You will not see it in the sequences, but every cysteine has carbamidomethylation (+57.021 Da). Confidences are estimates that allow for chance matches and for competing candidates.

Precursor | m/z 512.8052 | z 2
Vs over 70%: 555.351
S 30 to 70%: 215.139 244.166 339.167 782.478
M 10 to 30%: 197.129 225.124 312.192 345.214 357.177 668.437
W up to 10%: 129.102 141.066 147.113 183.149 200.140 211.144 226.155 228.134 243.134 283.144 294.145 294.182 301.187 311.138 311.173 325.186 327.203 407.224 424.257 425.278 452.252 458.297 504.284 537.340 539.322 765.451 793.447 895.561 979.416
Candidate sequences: {"ELNLPITPK": "secure"}
PTMs: none
Elemental formula: C47H81N11O14
Monoisotopic mass: 1023.5964 Da
Precursor mass error: -0.6 ppm
Explained intensity: 89%
Bonds covered: 8 of 8
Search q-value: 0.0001
Source protein: Probable pseudouridine-5'-phosphatase (LOC113492963, A0A7E5VE09)
Position in protein: 83-91
Species: Trichoplusia ni
Neutral mass: 1023.596 Da
Peak labels: 129.102 -> y1-18 | 147.113 -> y1 | 183.149 -> int. LP-28 | 200.140 -> int. LN-28 | 211.144 -> int. LP | 215.139 -> a2 | 225.124 -> b2-18 | 226.155 -> y2-18 | 228.134 -> int. LN | 243.134 -> b2 | 244.166 -> y2 | 294.182 -> int. PIT-18 | 312.192 -> int. PIT | 325.186 -> int. NLP | 327.203 -> y3-18 | 339.167 -> b3-18 | 345.214 -> y3 | 357.177 -> b3 | 425.278 -> int. LPIT | 452.252 -> b4-18 | 458.297 -> y4 | 537.340 -> y5-18 | 555.351 -> y5 | 668.437 -> y6 | 765.451 -> y7-17 | 782.478 -> y7 | 895.561 -> y8

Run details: Species in the dataset: Spodoptera frugiperda and Trichoplusia ni. The sample: strain: High Five; material: cells; extract: tryptic peptides, high pH reversed-phase prefractionated; method: MaxQuant Andromeda peak list, HCD FTMS. Protein cleavage by trypsin. Multiply charged fragments may be listed at their singly charged m/z, since the data were charge-deconvoluted.